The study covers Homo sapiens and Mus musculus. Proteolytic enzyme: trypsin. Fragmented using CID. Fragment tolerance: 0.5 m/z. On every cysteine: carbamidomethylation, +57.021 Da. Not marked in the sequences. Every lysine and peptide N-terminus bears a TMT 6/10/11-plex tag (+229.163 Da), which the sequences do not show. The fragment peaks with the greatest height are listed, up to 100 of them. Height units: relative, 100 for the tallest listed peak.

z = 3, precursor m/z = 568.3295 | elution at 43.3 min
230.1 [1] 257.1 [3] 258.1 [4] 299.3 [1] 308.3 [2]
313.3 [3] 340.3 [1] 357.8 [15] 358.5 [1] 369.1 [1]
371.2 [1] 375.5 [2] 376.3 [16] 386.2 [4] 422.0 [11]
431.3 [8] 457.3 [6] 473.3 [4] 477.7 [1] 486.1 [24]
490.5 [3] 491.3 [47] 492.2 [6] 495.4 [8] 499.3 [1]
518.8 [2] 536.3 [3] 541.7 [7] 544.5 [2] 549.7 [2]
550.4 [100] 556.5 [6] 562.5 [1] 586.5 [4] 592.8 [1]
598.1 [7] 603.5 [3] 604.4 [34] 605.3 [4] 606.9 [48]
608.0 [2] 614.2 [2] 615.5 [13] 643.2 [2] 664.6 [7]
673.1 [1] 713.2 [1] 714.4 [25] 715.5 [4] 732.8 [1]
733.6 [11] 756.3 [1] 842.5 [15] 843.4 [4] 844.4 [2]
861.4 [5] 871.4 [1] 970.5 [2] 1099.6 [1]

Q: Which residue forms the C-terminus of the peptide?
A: Residue: lysine (K).

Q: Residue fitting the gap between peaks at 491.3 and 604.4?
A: The distance between the peaks is 113.1, which fits the residue mass of leucine or isoleucine (L/I), 113.1.

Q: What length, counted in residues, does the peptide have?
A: 12 residues in total.

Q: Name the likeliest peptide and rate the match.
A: GAVSAVQQELDK [almost certain, 99%]

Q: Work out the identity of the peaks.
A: y1 = 376.3, y2 = 491.3, y3 = 604.4, y4 = 733.6, y5 = 861.4, y5²⁺ = 431.3, y6²⁺ = 495.4, b3 = 457.3, b4 = 544.5, b6 = 714.4, b6²⁺ = 357.8, b7 = 842.5, b7²⁺ = 422.0, b8 = 970.5, b8²⁺ = 486.1, b9 = 1099.6, b9²⁺ = 550.4, b10²⁺ = 606.9, y2-H2O = 473.3, y3-H2O = 586.5, y9-NH3²⁺ or b5 = 615.5, y2 isotope = 492.2, y3 isotope = 605.3, b7 isotope = 843.4

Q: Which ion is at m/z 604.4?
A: m/z 604.4 is due to y3, that is, the last 3 residues (LDK), charge 1+.

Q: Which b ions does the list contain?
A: b3, b4, b6, b7, b8, b9 and b10.